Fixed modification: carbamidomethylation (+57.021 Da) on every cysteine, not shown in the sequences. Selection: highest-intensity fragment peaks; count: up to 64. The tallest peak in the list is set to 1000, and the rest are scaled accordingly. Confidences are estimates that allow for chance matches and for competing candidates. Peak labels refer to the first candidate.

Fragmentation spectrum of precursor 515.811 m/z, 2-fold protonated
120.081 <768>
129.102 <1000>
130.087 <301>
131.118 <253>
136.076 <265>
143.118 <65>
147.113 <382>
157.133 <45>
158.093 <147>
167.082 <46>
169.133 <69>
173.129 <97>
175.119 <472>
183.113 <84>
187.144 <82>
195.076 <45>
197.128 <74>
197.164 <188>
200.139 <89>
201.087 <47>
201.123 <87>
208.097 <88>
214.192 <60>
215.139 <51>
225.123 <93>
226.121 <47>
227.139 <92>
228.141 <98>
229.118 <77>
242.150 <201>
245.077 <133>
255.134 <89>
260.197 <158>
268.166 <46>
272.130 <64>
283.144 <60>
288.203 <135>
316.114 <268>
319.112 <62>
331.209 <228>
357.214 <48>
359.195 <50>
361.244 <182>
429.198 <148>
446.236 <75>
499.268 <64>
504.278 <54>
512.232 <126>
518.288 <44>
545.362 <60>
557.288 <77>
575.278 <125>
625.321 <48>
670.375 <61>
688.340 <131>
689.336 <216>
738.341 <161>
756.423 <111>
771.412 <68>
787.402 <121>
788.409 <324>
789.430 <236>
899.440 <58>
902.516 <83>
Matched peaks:
m/z 147.113: y(1)+
m/z 260.197: y(2)+
m/z 361.244: y(3)+
m/z 545.362: y(5)+
m/z 789.430: y(7)+
m/z 902.516: y(8)+
m/z 357.214: b(3)+
m/z 557.288: b(5)+
m/z 670.375: b(6)+
m/z 771.412: b(7)+
m/z 129.102: y(1)-H2O+
m/z 130.087: y(1)-NH3+
m/z 214.192: a(2)+
Potential peptides:
- KIDEALTLK	very high, 99%
Modifications: none; Chemical formula: C46H83N11O15; Theoretical neutral mass: 1029.6070 Da; Share of listed intensity explained: 29%; Protein match: Ribosome-recycling factor (frr, B4F2D0); Species: Proteus mirabilis; Observed mass: 1029.607 Da; Order not fixed by the main ion series: none

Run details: Species listed for the study: Candida albicans and Proteus mirabilis HI4320. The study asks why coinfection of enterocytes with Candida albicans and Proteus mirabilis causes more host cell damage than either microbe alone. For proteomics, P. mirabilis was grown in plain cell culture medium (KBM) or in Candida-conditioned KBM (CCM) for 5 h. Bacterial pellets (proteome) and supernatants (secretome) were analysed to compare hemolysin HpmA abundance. Sample details: strain: HI4320; medium: KBM cell culture medium; treatment: none (unconditioned medium); time: 5 h. The digestion used trypsin. Instrument | Q Exactive HF.